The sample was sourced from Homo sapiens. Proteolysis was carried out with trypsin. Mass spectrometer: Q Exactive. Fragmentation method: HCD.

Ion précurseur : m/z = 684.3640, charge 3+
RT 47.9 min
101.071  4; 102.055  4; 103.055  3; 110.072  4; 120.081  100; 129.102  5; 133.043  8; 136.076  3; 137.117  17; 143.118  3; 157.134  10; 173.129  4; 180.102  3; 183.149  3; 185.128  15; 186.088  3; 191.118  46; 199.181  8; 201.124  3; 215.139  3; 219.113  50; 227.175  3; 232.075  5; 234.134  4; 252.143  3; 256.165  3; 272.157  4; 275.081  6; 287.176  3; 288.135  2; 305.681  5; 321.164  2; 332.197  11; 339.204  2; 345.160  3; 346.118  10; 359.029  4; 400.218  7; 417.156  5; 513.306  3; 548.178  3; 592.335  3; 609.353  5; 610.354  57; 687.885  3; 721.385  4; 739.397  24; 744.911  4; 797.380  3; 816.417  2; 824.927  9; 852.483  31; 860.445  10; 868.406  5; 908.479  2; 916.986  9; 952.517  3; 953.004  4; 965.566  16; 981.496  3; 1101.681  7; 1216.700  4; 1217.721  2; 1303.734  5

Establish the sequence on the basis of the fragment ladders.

The precursor at m/z 684.3640, charge 3+, has a neutral mass of 2050.070 Da.

Here is the y series, read from the C-terminus and starting from water plus a proton (19.018):
y1 185.128: +166.110 = R(+10.01)
y2 272.157: +87.029 = S
y3 400.218: +128.061 = Q
y4 513.306: +113.088 = L/I
y5 610.354: +97.048 = P
y6 739.397: +129.043 = E
y7 852.483: +113.086 = L/I
y8 965.566: +113.083 = L/I
y9 1101.681: +136.115 = K(+8.01)
y10 1216.700: +115.019 = D
y11 1303.734: +87.034 = S
End of the y ladder to MH+: 747.34 = an unresolved gap

For the b series, read from the N-terminus and start from a proton (1.007):
b2 219.113: +218.106 = possibly A + F (order not shown)
b3 332.197: +113.084 = L/I

From b 332.197, y 1303.734 and the neutral mass: 416.15 = an unresolved gap

Combined: {218.106}L{416.15}SDK[Label:13C(6)15N(2)]LLEPLQSR[Label:13C(6)15N(4)]. These steps give only the mass of each gap. L stands for leucine or isoleucine, which have the same mass.

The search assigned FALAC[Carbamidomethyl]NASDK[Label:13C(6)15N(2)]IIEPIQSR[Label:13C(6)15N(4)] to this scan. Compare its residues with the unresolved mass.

The gap of 218.106 is FA, calculated 218.106.
The gap of 416.15 is AC[Carbamidomethyl]NA, calculated 416.148.
Whole peptide: calculated 2050.064 Da, measured 2050.070.

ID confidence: secure, 99%
Assigned peaks: 185.128 -> y1; 272.157 -> y2; 400.218 -> y3; 513.306 -> y4; 610.354 -> y5; 305.681 -> y5^2; 739.397 -> y6; 852.483 -> y7; 965.566 -> y8; 1101.681 -> y9; 1216.700 -> y10; 1303.734 -> y11; 687.885 -> y12^2; 744.911 -> y13^2; 824.927 -> y14^2; 860.445 -> y15^2; 916.986 -> y16^2; 219.113 -> b2; 332.197 -> b3; 721.385 -> y6-H2O; 816.417 -> y14-NH3^2; 908.479 -> y16-NH3^2; 191.118 -> a2; 186.088 -> int NA; 199.181 -> int II-CO; 227.175 -> int II; 232.075 -> int AC[Carbamidomethyl]; 252.143 -> int DK[Label:13C(6)15N(2)]; 256.165 -> int ALA; 275.081 -> int C[Carbamidomethyl]N; 339.204 -> int PIQ; 345.160 -> int LAC[Carbamidomethyl]; 346.118 -> int AC[Carbamidomethyl]N; 417.156 -> int AC[Carbamidomethyl]NA; 101.071 -> Q immonium; 102.055 -> E immonium; 120.081 -> F immonium; 133.043 -> C(cam) immonium